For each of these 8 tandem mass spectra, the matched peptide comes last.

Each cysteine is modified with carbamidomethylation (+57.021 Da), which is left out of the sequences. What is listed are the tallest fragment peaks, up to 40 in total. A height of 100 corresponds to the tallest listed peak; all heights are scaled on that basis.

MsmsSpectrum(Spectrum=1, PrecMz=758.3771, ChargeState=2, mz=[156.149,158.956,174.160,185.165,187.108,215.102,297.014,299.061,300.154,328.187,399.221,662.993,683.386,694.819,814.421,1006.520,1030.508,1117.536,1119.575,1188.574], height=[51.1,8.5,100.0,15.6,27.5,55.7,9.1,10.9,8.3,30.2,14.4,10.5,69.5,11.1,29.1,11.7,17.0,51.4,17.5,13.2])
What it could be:
1) DVLASSEMPLSGPGR, 0.90
Modified residues: none | Theoretical neutral mass: 1514.7399 Da | Intensity explained: 55% | Observed mass: 1514.740 Da | Order not shown by the fragments: D1-V2, S6-E7, P9-R15
Interpreted peaks: 187.108 (a2), 215.102 (b2), 328.187 (b3), 399.221 (b4), 683.386 (y7), 814.421 (y8), 1030.508 (y10), 1117.536 (y11), 1188.574 (y12)

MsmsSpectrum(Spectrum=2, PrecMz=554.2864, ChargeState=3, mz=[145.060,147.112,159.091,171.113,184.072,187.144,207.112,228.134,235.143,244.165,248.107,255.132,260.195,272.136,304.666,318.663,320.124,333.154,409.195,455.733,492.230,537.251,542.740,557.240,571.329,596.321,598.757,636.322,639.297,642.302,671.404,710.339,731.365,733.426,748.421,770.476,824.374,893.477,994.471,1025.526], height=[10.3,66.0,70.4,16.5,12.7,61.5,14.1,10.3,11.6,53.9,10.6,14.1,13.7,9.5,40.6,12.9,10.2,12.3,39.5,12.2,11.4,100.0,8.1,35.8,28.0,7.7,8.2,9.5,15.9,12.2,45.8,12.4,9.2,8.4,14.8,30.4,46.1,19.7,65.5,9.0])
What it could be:
1) DRHQVYESSLWLK, 0.99
Modified residues: none | Theoretical neutral mass: 1659.8369 Da | Intensity explained: 35% | Species: Caenorhabditis elegans | Observed mass: 1659.837 Da | Order not shown by the fragments: D1-R2, Y6-E7, S8-W11
Interpreted peaks: 147.112 (y1), 159.091 (W immonium), 260.195 (y2), 272.136 (b2), 318.663 (b5(2+)), 409.195 (b3), 537.251 (b4), 542.740 (b9-18(2+)), 636.322 (b5), 733.426 (y6), 1025.526 (y8)

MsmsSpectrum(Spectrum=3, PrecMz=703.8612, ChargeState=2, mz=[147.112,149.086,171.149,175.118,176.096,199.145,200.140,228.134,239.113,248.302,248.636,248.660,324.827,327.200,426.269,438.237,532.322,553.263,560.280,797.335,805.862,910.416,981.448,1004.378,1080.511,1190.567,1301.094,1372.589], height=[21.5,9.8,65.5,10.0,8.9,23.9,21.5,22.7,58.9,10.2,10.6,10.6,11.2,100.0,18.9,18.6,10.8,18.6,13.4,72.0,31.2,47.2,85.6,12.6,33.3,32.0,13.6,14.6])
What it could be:
1) NVIVAPGNGGHSER, 0.90
Modified residues: none | Theoretical neutral mass: 1405.7062 Da | Intensity explained: 37% | Species: Caenorhabditis elegans | Observed mass: 1405.708 Da | Order not shown by the fragments: N1-I3, P6-E13
Interpreted peaks: 175.118 (y1), 327.200 (b3), 426.269 (b4), 910.416 (y9), 981.448 (y10), 1080.511 (y11)

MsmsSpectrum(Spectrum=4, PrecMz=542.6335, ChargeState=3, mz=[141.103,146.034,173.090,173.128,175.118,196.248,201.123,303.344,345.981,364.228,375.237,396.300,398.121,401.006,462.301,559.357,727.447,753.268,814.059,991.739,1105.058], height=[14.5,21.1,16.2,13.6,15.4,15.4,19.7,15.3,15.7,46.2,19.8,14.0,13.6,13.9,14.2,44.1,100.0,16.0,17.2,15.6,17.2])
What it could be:
1) SIEQNVDLPAALLSR, 0.90
Modified residues: none | Theoretical neutral mass: 1624.8784 Da | Intensity explained: 54% | Species: Caenorhabditis elegans | Observed mass: 1624.879 Da | Order not shown by the fragments: S1-I2, E3-L8, P9-A10, A11-L12, L13-S14
Interpreted peaks: 173.128 (a2), 175.118 (y1), 201.123 (b2), 364.228 (y7(2+)), 375.237 (y3), 559.357 (y5), 727.447 (y7)

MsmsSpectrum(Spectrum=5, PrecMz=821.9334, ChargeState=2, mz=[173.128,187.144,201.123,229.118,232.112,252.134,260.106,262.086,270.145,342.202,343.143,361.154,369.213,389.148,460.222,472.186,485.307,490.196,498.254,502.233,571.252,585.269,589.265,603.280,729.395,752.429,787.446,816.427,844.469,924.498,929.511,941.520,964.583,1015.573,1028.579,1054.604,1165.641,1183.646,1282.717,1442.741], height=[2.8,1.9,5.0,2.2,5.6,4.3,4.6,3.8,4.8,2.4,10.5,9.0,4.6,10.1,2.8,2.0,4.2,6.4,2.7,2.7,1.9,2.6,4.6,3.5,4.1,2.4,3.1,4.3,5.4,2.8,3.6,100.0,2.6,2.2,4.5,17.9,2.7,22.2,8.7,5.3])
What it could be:
1) VTCVELPGPRPLTGF, 0.99
Modified residues: only the fixed ones | Theoretical neutral mass: 1641.8549 Da | Intensity explained: 85% | Species: Caenorhabditis elegans | Observed mass: 1641.852 Da | Order not shown by the fragments: V1-T2, P9-F15
Interpreted peaks: 173.128 (a2), 201.123 (b2), 229.118 (internal VE), 232.112 (internal CV-28), 252.134 (internal PGP), 260.106 (internal CV), 262.086 (internal TC), 342.202 (internal VEL), 343.143 (b3-18), 361.154 (b3), 369.213 (internal PLTG), 389.148 (internal CVE), 460.222 (b4), 490.196 (internal TCVE), 502.233 (internal CVEL), 571.252 (b5-18), 589.265 (b5), 787.446 (y7), 844.469 (y8), 924.498 (y9-17), 941.520 (y9), 1054.604 (y10), 1165.641 (y11-18), 1183.646 (y11), 1282.717 (y12), 1442.741 (y13)

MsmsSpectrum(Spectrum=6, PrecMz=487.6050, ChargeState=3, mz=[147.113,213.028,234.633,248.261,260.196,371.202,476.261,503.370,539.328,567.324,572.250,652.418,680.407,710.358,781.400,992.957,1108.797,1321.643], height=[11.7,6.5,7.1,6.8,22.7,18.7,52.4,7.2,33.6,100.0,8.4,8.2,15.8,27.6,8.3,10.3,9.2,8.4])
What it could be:
1) RDVPVIASFGFPR, 0.99
Modified residues: none | Theoretical neutral mass: 1459.7936 Da | Intensity explained: 75% | Species: Caenorhabditis elegans | Observed mass: 1459.793 Da | Order not shown by the fragments: R1-V3, S8-F9, G10-R13
Interpreted peaks: 234.633 (b4(2+)), 371.202 (b3), 476.261 (y4), 539.328 (a5), 567.324 (b5), 652.418 (a6), 680.407 (b6), 710.358 (y6), 781.400 (y7)

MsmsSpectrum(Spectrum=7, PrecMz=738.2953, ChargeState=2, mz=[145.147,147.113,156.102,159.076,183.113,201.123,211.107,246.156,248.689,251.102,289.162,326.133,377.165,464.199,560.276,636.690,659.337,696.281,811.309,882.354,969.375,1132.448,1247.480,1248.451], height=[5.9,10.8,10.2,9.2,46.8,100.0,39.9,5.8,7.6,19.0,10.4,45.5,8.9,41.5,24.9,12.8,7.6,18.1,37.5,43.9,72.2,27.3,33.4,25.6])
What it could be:
1) EVDYSADTMSDDK, 0.99
Modified residues: none | Theoretical neutral mass: 1474.5770 Da | Intensity explained: 76% | Species: Caenorhabditis elegans | Observed mass: 1474.576 Da | Order not shown by the fragments: E1-V2, T8-M9
Interpreted peaks: 147.113 (y1), 159.076 (internal SA), 201.123 (a2), 211.107 (b2-18), 251.102 (internal YS), 326.133 (b3-18), 377.165 (y3), 464.199 (y4), 696.281 (y6), 811.309 (y7), 882.354 (y8), 969.375 (y9), 1132.448 (y10), 1247.480 (y11)

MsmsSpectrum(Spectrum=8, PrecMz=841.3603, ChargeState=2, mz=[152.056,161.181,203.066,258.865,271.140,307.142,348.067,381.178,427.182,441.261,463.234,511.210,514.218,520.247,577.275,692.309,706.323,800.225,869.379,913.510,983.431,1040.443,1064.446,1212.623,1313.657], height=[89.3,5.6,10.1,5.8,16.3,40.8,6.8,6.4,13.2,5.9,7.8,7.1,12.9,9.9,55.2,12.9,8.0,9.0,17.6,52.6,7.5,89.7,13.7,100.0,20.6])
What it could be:
1) [Gln->pyro-Glu]-QSIDSQGNYEGGGVCK, 0.99
Modified residues: cyclisation to pyroglutamate on the N-terminus | Theoretical neutral mass: 1680.7050 Da | Intensity explained: 46% | Species: Caenorhabditis elegans | Observed mass: 1680.706 Da | Order not shown by the fragments: Q1-D4, G13-V14, C15-K16
Interpreted peaks: 203.066 (internal DS), 271.140 (internal GGGV), 307.142 (y2), 427.182 (b4), 463.234 (y4), 514.218 (b5), 520.247 (y5), 577.275 (y6), 706.323 (y7), 869.379 (y8), 983.431 (y9), 1040.443 (y10)

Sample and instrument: Taxonomy: Caenorhabditis elegans. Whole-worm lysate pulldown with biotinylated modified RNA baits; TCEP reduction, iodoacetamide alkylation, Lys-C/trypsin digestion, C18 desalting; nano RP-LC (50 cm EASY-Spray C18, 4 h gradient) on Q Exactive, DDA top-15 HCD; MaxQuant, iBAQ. Proteolytic enzyme: trypsin. The measurements were made on Q Exactive. Where isotope peaks gave a fragment's charge, it was converted to its singly charged m/z.